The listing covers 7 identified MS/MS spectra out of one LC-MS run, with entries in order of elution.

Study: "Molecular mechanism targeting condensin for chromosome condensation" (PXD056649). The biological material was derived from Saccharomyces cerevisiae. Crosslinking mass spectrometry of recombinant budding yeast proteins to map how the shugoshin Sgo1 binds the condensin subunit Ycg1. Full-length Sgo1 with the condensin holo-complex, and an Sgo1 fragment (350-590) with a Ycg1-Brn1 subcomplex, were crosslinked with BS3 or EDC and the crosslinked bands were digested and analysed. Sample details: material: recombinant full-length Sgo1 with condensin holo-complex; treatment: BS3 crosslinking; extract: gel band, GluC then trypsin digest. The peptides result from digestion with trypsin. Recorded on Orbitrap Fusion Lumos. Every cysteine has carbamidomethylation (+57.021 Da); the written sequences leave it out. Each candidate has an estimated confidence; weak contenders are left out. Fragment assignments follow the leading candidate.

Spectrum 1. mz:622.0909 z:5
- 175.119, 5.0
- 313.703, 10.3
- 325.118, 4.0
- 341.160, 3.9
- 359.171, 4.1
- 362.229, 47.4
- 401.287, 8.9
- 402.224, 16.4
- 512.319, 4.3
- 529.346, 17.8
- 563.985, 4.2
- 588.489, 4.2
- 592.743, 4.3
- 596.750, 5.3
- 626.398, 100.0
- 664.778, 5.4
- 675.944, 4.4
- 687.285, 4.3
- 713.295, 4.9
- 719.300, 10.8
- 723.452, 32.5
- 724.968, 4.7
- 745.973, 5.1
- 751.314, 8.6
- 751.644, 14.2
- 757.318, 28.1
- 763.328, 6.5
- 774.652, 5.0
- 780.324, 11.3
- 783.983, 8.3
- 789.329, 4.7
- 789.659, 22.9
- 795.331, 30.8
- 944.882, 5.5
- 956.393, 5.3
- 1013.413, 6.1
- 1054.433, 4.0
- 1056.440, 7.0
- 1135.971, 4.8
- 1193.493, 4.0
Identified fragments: y1 +R (175.119) | y3 +LI (401.287) | y4 +Q (529.346) | y5 +P (626.398) | y5²⁺ (313.703) | y6 +P (723.452) | y6²⁺ (362.229) | b3 +NPF (359.171) | b9 (1056.440) | b10 +H (1193.493) | b18³⁺ (719.300) | b19³⁺ +N (757.318) | b20³⁺ +N (795.331) | y4-NH3 (512.319) | b3-H2O (341.160)
Hits:
1. NPFHGHHNDHHHDRENSSNNPPQLIR | 90%
Mods: none
Elemental formula: C130H188N50O41
Explained intensity: 64%
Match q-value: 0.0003
Measured neutral mass: 3105.418 Da

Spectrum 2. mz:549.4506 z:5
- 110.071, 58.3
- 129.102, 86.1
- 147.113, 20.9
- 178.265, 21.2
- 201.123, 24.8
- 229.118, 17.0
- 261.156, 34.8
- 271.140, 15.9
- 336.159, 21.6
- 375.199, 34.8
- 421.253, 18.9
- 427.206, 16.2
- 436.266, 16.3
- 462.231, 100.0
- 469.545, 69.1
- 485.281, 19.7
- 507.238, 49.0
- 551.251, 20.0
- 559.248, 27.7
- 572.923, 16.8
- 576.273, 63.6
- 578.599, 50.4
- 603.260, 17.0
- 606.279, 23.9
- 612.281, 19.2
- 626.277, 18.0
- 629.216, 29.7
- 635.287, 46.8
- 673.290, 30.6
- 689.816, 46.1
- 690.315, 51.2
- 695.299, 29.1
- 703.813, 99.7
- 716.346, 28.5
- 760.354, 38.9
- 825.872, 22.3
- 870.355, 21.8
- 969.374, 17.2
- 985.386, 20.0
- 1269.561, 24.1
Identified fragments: y1 +K (147.113) | y2 +N (261.156) | y3 +N (375.199) | y4 +S (462.231) | y5 +N (576.273) | y6 +N (690.315) | b5 (603.260) | b6 +I (716.346) | b7²⁺ +H (427.206) | b11 (1269.561) | b11²⁺ (635.287) | b12²⁺ +H (703.813) | b12³⁺ (469.545) | b13²⁺ +L (760.354) | b13³⁺ (507.238) | b14²⁺ +M (825.872) | y1-H2O (129.102) | y5-NH3 (559.248) | y6-NH3 (673.290) | b11-H2O²⁺ (626.277) | b12-NH3²⁺ (695.299) | imm H (110.071)
Hits:
1. KTEDEIHEDTAHLMTTSNNNSNNK | 99%
Mods: none
Elemental formula: C109H175N35O46S
Explained intensity: 70%
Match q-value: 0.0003
Measured neutral mass: 2742.217 Da

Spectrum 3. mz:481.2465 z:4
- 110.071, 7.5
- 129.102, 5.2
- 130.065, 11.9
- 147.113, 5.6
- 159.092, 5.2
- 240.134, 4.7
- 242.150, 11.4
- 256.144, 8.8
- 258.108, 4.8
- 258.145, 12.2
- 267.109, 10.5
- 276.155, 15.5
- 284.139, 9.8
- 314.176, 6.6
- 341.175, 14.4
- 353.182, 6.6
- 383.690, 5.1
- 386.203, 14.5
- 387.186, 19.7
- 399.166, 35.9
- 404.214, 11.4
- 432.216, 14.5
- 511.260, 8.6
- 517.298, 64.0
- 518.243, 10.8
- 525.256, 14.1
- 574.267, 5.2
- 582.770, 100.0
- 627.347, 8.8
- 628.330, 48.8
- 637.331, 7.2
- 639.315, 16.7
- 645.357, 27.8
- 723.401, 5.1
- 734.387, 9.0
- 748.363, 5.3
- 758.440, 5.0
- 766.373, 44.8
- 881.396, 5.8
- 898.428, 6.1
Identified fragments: y1 +K (147.113) | y2 +E (276.155) | y3 +Q (404.214) | y4 +L (517.298) | y5 +Q (645.357) | y6 +L (758.440) | b2 +HE (267.109) | b5 +KEL (637.331) | b6 +E (766.373) | b6²⁺ (383.690) | b7²⁺ +P (432.216) | b8²⁺ +W (525.256) | b9²⁺ +D (582.770) | b10²⁺ +L (639.315) | y1-H2O (129.102) | y2-H2O (258.145) | y3-H2O (386.203) | y3-NH3 (387.186) | y5-H2O (627.347) | y5-NH3 (628.330) | y5-H2O²⁺ (314.176) | b6-H2O (748.363) | LQ internal (242.150) | PW-CO internal (256.144) | QE internal (258.108) | PW internal (284.139) | PWD internal (399.166) | imm H (110.071) | imm W (159.092)
Hits:
1. HEKELEPWDLQLQEK | 99%
Mods: none
Elemental formula: C86H132N22O28
Explained intensity: 86%
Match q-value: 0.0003
Measured neutral mass: 1920.957 Da

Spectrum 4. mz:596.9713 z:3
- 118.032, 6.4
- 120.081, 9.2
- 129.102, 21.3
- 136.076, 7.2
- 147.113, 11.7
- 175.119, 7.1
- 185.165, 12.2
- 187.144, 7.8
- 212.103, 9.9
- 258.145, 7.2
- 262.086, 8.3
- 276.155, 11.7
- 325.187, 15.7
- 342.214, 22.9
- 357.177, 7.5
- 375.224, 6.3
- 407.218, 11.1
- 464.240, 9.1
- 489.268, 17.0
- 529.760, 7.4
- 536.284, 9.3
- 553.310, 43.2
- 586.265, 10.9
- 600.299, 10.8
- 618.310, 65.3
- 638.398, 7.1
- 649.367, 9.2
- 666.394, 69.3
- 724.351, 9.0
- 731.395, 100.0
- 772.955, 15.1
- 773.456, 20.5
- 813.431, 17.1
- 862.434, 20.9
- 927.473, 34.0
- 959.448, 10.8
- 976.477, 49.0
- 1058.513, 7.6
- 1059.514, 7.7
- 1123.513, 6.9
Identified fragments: y1 +K (147.113) | y2 +E (276.155) | y3 +V (375.224) | y4 +N (489.268) | y5 +E (618.310) | y6 +I (731.395) | y7 +M (862.434) | y8 +N (976.477) | y9 +M[Oxidation] (1123.513) | y12²⁺ +PNI (724.351) | b3 +KVN (342.214) | b5 +PN (553.310) | b6 +I (666.394) | b7 +M[Oxidation] (813.431) | b7²⁺ (407.218) | b8 +N (927.473) | b8²⁺ (464.240) | b9 +M (1058.513) | b9²⁺ (529.760) | y1-H2O (129.102) | y2-H2O (258.145) | y5-H2O (600.299) | y8-NH3 (959.448) | y9-CH4SO (1059.514) | b3-NH3 (325.187) | b5-NH3 (536.284) | b6-NH3 (649.367) | a6 (638.398) | NP internal (212.103) | M[Oxidation]N internal (262.086) | IEN internal (357.177) | PNIM[Oxidation]N internal (586.265)
Hits:
1. KVNPNIM[Oxidation]NMIENVEK | 99%
Mods: oxidation on M7
Elemental formula: C75H129N21O25S2
Explained intensity: 88%
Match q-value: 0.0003
Measured neutral mass: 1787.892 Da

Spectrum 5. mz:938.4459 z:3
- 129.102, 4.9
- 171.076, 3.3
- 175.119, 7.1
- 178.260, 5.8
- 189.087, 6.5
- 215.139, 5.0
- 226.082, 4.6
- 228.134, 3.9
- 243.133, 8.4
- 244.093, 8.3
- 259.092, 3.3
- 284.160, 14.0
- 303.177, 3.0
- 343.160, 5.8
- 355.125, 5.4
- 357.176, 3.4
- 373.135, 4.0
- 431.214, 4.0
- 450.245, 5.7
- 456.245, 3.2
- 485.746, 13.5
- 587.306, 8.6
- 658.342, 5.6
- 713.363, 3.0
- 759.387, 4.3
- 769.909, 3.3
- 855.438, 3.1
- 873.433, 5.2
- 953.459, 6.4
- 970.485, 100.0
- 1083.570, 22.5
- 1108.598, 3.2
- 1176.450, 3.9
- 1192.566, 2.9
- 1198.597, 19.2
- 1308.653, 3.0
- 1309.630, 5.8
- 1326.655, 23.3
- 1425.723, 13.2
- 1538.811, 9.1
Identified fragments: y1 +R (175.119) | y2 +Q (303.177) | y3 +F (450.245) | y4 +H (587.306) | y5 +A (658.342) | y6 +T (759.387) | y7 +N (873.433) | y8 +P (970.485) | y8²⁺ (485.746) | y9 +I (1083.570) | y10 +D (1198.597) | y11 +Q (1326.655) | y12 +V (1425.723) | y12²⁺ (713.363) | y13 +L (1538.811) | y13²⁺ (769.909) | b2 +ST (189.087) | b4 +LE (431.214) | b10 (1176.450) | y8-NH3 (953.459) | y11-H2O (1308.653) | y11-NH3 (1309.630) | b2-H2O (171.076) | b3-H2O (284.160) | TL internal (215.139) | EN-H2O internal (226.082) | VQ internal (228.134) | LE internal (243.133) | EN internal (244.093) | EE internal (259.092) | VQD internal (343.160) | EEN-H2O internal (355.125) | QDI internal (357.176) | EEN internal (373.135) | LVQD internal (456.245)
Hits:
1. STLEENEEEDVLVQDIPNTAHFQR | 99%
Mods: none
Elemental formula: C119H185N33O46
Explained intensity: 95%
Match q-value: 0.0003
Measured neutral mass: 2812.316 Da

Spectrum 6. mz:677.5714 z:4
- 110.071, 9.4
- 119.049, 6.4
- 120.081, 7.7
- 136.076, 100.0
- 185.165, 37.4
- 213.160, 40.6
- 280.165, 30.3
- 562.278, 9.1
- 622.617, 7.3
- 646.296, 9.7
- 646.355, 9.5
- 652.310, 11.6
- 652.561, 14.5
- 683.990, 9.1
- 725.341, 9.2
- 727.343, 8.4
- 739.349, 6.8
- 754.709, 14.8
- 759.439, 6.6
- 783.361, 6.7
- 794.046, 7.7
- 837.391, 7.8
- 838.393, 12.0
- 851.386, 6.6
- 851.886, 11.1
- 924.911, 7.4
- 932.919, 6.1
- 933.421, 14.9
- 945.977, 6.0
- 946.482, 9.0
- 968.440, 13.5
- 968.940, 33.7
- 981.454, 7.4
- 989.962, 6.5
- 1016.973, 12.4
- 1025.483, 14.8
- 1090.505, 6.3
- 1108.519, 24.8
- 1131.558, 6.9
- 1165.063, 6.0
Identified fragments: y5 (562.278) | y6 +Y (725.341) | y14²⁺ (924.911) | y15²⁺ +L (981.454) | y16²⁺ +A (1016.973) | y17²⁺ +F (1090.505) | y17³⁺ (727.343) | y19³⁺ +SL (794.046) | y21⁴⁺ +PE (652.310) | y13-H2O²⁺ (851.386) | y13-NH3²⁺ (851.886) | imm F (120.081) | imm Y (136.076) | y21⁴⁺ isotope (652.561)
Hits:
1. TPESLFALEDMRDKYWYNMAAR | 90%
Mods: none
Elemental formula: C121H179N31O36S2
Explained intensity: 38%
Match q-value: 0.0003
Measured neutral mass: 2706.256 Da

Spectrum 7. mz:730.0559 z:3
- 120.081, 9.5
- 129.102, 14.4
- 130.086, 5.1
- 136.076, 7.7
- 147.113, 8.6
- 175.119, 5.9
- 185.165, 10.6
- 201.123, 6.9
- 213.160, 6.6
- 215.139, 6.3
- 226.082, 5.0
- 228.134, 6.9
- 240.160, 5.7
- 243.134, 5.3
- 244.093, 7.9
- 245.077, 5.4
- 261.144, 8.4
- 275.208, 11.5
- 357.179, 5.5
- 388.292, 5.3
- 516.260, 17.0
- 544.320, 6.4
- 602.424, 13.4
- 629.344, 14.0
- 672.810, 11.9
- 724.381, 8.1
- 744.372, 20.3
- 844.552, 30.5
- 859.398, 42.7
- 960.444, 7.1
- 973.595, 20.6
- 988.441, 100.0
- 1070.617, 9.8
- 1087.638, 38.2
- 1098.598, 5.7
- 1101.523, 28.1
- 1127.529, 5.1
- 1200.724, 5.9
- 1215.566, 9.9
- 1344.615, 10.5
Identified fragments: y1 +K (147.113) | y2 +K (275.208) | y3 +I (388.292) | y5 +TL (602.424) | y7 +LE (844.552) | y8 +E (973.595) | y9 +N (1087.638) | y9²⁺ (544.320) | y10 +L (1200.724) | b3²⁺ +RLM (201.123) | b4 +D (516.260) | b5 +I (629.344) | b6 +D (744.372) | b7 +D (859.398) | b8 +E (988.441) | b9 +L (1101.523) | b10 +N (1215.566) | b11 +E (1344.615) | b11²⁺ (672.810) | y1-H2O (129.102) | y1-NH3 (130.086) | y9-NH3 (1070.617) | a8 (960.444) | p-NH3³⁺ (724.381) | TL internal (215.139) | NE-H2O internal (226.082) | LN internal (228.134) | EL internal (243.134) | NE internal (244.093) | DE internal (245.077) | ELN internal (357.179)
Hits:
1. RLMDIDDELNELETLIKK | 99%
Mods: none
Elemental formula: C94H162N24O33S
Explained intensity: 88%
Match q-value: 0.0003
Measured neutral mass: 2187.146 Da